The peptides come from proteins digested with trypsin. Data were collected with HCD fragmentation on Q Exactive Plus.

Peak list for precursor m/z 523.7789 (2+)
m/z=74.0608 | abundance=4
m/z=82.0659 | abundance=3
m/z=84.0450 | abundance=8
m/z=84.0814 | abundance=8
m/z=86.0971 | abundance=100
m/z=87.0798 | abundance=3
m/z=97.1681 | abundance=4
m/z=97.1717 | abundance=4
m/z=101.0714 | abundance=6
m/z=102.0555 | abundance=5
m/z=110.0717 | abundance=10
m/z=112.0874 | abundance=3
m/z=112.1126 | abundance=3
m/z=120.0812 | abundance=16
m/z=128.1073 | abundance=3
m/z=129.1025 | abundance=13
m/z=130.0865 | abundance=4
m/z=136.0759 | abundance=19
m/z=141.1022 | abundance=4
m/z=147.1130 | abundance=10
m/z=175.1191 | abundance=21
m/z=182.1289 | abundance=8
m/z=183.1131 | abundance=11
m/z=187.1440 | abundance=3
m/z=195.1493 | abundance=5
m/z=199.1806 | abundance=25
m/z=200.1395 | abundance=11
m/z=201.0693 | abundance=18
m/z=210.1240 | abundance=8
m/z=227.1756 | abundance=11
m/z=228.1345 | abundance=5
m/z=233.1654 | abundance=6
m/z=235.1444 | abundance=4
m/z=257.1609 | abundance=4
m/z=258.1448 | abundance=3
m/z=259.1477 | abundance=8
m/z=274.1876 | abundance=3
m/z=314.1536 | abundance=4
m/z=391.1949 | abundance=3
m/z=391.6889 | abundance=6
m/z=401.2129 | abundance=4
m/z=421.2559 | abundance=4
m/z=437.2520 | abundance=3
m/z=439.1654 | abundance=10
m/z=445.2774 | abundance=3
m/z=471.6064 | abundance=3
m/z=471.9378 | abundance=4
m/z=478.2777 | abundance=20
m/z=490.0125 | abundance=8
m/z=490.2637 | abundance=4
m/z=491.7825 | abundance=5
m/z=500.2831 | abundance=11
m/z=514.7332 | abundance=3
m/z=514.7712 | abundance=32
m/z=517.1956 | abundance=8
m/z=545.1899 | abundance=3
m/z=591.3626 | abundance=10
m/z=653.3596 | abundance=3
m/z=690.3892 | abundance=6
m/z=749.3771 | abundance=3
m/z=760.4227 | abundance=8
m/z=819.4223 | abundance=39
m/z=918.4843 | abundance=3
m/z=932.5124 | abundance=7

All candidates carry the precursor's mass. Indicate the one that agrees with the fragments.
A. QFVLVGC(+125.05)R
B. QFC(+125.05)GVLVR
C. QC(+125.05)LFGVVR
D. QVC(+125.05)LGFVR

D, which is QVC(+125.05)LGFVR. Ion types: b and y; matched: 2 for A, 3 for B, 3 for C and 8 for D.

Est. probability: 90%
Labelled peaks:
* 84.0450 = imm(Q-NH3)
* 86.0971 = imm(L/I)
* 101.0714 = a1
* 112.0874 = imm(R-NH3)
* 120.0812 = imm(F)
* 175.1191 = y1
* 200.1395 = a2
* 210.1240 = b2-H2O
* 228.1345 = b2
* 257.1609 = y2-NH3
* 274.1876 = y2
* 421.2559 = y3
* 439.1654 = b3-NH3
* 478.2777 = y4
* 514.7712 = parent-H2O++
* 591.3626 = y5
* 819.4223 = y6
* 918.4843 = y7